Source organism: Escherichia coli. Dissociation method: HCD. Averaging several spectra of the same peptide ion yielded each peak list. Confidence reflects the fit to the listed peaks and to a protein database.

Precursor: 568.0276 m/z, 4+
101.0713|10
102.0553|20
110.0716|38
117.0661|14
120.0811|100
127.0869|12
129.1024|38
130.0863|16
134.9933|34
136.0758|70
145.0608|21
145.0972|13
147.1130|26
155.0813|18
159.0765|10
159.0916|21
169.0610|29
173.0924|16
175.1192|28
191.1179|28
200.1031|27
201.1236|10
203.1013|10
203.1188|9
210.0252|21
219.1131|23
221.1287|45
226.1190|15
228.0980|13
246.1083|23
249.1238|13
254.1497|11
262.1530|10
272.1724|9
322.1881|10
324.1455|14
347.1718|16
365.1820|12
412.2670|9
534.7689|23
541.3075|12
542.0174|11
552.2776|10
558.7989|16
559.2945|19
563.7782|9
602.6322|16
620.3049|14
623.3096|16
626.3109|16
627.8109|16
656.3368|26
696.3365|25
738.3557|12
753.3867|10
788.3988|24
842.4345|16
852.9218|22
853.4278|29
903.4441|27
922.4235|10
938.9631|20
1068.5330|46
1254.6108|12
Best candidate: SGTFATEAIHWPESVDEHKK
Confidence: 99%
PTMs: none
Theoretical neutral mass: 2268.0811 Da
Bonds covered: 14 of 19
Residues the ladder does not order: S1-G2, A8-I9, P12-E13, S14-V15, H18-K19
Fragment assignments:
102.0553	imm(E)
110.0716	imm(H)
117.0661	a2
120.0811	imm(F)
129.1024	y1-H2O
130.0863	y1-NH3
145.0608	b2
145.0972	internal AT-CO
147.1130	y1
155.0813	internal AT-H2O
159.0765	internal GT
159.0916	imm(W)
173.0924	internal AT
191.1179	internal FA-CO
219.1131	internal FA
221.1287	internal TF-CO
228.0980	b3-H2O
246.1083	b3
249.1238	internal TF
262.1530	y4-H2O++
322.1881	internal AIH
324.1455	internal HW
412.2670	y3
534.7689	y9++
541.3075	y4
602.6322	y15+++
626.3109	y16+++
627.8109	y10++
656.3368	y5
696.3365	y11++
788.3988	y13++
842.4345	y7
852.9218	y14++
853.4278	y14++ M+1
903.4441	y15++
938.9631	y16++
1068.5330	y9
1254.6108	y10